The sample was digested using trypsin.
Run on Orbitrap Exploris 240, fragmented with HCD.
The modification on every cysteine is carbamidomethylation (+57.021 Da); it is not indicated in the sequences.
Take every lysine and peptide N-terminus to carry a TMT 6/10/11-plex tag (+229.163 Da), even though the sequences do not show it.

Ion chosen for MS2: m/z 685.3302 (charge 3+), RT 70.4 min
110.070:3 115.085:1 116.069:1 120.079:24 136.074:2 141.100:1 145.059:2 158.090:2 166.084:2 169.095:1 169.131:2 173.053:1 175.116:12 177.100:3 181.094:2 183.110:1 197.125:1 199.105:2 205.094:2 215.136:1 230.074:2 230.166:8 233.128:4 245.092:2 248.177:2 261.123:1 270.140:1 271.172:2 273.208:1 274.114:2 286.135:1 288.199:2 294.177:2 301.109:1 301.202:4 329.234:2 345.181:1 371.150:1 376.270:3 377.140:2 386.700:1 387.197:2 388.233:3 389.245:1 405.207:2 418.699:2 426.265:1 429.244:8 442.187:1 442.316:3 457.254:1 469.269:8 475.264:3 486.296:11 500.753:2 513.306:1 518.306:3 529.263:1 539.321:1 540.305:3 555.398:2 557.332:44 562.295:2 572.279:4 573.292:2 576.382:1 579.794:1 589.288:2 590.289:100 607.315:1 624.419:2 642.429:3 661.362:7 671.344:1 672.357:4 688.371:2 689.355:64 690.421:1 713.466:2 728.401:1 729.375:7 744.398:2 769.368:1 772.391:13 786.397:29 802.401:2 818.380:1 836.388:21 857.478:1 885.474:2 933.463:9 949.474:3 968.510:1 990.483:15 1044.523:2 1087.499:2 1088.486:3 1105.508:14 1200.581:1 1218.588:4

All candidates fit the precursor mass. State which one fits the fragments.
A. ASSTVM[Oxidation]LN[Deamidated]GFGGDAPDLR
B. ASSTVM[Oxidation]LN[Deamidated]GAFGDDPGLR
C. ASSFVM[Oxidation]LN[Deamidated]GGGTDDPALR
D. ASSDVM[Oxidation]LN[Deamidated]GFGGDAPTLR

Final answer: D, ASSDVM[Oxidation]LN[Deamidated]GFGGDAPTLR. b and y ions matched: 5 for A, 5 for B, 5 for C and 19 for D.

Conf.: very strong
Fragment annotation:
175.12,y1
288.20,y2
389.25,y3
486.30,y4
557.33,y5
672.36,y6
729.38,y7
786.40,y8
933.46,y9
990.48,y10
1105.51,y11
1218.59,y12
301.20,b1
388.23,b2
475.26,b3
590.29,b4
689.36,b5
836.39,b6
949.47,b7
158.09,y1-NH3
271.17,y2-NH3
469.27,y4-NH3
539.32,y5-H2O
540.31,y5-NH3
769.37,y8-NH3
1087.50,y11-H2O
1088.49,y11-NH3
1200.58,y12-H2O
457.25,b3-H2O
572.28,b4-H2O
671.34,b5-H2O
772.39,b6-CH4SO
818.38,b6-H2O
885.47,b7-CH4SO
273.21,a1
562.30,a4
661.36,a5
141.10,AP-CO internal
145.06,N[Deamidated]G-CO internal
169.10,AP internal
173.05,N[Deamidated]G internal
177.10,GF-CO internal
181.09,PT-H2O internal
197.13,TL-H2O internal
199.11,PT internal
205.09,GF internal
215.14,TL internal
230.07,GGD internal
233.13,M[Oxidation]L-CO internal
261.12,M[Oxidation]L internal
270.14,APT internal
286.14,LN[Deamidated]G internal
301.11,GGDA internal
377.14,N[Deamidated]GFG internal
120.08,F immonium
230.17,cleaved tag